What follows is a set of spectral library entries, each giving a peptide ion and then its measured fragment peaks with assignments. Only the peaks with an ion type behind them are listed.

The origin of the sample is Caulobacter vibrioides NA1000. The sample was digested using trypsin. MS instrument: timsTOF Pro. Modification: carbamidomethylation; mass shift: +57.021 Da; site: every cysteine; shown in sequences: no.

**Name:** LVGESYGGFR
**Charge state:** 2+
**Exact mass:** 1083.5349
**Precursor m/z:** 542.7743
mz 213.161 intens 56 <b2>
mz 305.158 intens 43 <y2-NH3>
mz 436.226 intens 65 <y4>
mz 477.230 intens 33 <y9-H2O 2+>
mz 486.232 intens 41 <y9 2+>
mz 599.292 intens 174 <y5>
mz 669.291 intens 46 <y6-NH3>
mz 686.320 intens 342 <y6>
mz 815.369 intens 54 <y7>
mz 854.369 intens 113 <y8-H2O>
mz 872.391 intens 1000 <y8>
mz 971.457 intens 142 <y9>
END
Est. probability: 99%

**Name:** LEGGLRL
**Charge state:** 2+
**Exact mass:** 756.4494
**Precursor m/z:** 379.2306
mz 215.140 intens 34 <a2>
mz 226.080 intens 95 <internal EGG-H2O>
mz 243.130 intens 22 <b2>
mz 244.090 intens 149 <internal EGG>
mz 271.175 intens 111 <y2-NH3>
mz 329.183 intens 53 <a4>
mz 339.164 intens 23 <b4-H2O>
mz 357.176 intens 131 <b4>
mz 384.261 intens 74 <y3-NH3>
mz 401.285 intens 71 <y3>
mz 498.296 intens 64 <y5-NH3>
mz 515.330 intens 1000 <y5>
mz 626.351 intens 242 <b6>
mz 644.371 intens 734 <y6>
END
Est. probability: 90%

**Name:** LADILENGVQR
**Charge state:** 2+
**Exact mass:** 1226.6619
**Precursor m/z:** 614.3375
mz 300.153 intens 759 <b3>
mz 301.111 intens 26 <internal ENG>
mz 303.175 intens 32 <y2>
mz 342.200 intens 147 <internal DIL>
mz 413.238 intens 230 <b4>
mz 459.264 intens 263 <y4>
mz 464.762 intens 25 <y8 2+>
mz 471.246 intens 54 <internal DILE>
mz 556.281 intens 40 <y5-NH3>
mz 573.307 intens 674 <y5>
mz 655.368 intens 48 <b6>
mz 684.344 intens 46 <y6-H2O>
mz 702.353 intens 1000 <y6>
mz 797.434 intens 48 <y7-H2O>
mz 798.403 intens 75 <y7-NH3>
mz 815.437 intens 664 <y7>
mz 826.426 intens 26 <b8>
mz 928.522 intens 303 <y8>
mz 1043.549 intens 567 <y9>
mz 1114.579 intens 93 <y10>
END
Est. probability: 99%

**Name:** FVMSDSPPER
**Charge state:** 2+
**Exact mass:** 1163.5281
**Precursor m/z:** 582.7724
mz 219.150 intens 128 <a2>
mz 247.143 intens 132 <b2>
mz 384.191 intens 31 <y3-NH3>
mz 401.211 intens 64 <y3>
mz 450.705 intens 18 <y8-H2O 2+>
mz 481.243 intens 30 <y4-NH3>
mz 498.266 intens 339 <y4>
mz 500.729 intens 19 <y9-NH3 2+>
mz 573.767 intens 17 <prec-H2O 2+>
mz 574.264 intens 32 <prec-NH3 2+>
mz 580.245 intens 62 <b5>
mz 585.299 intens 600 <y5>
mz 649.268 intens 17 <b6-H2O>
mz 667.281 intens 24 <b6>
mz 700.324 intens 271 <y6>
mz 769.358 intens 33 <y7-H2O>
mz 787.358 intens 599 <y7>
mz 900.380 intens 58 <y8-H2O>
mz 918.401 intens 1000 <y8>
mz 1017.468 intens 83 <y9>
END
Est. probability: 99%

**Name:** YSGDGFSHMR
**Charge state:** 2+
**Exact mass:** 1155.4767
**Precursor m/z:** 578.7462
mz 223.108 intens 74 <a2>
mz 251.100 intens 25 <b2>
mz 290.116 intens 25 <b3-H2O>
mz 306.154 intens 64 <y2>
mz 308.125 intens 25 <b3>
mz 367.672 intens 25 <y6 2+>
mz 416.177 intens 21 <y7-H2O 2+>
mz 423.148 intens 44 <b4>
mz 443.218 intens 153 <y3>
mz 513.221 intens 28 <y4-NH3>
mz 530.253 intens 387 <y4>
mz 677.321 intens 97 <y5>
mz 717.316 intens 59 <y6-NH3>
mz 734.337 intens 427 <y6>
mz 849.369 intens 262 <y7>
mz 906.387 intens 1000 <y8>
mz 975.413 intens 79 <y9-H2O>
mz 993.419 intens 623 <y9>
mz 1156.486 intens 545 <prec>
END
Est. probability: 99%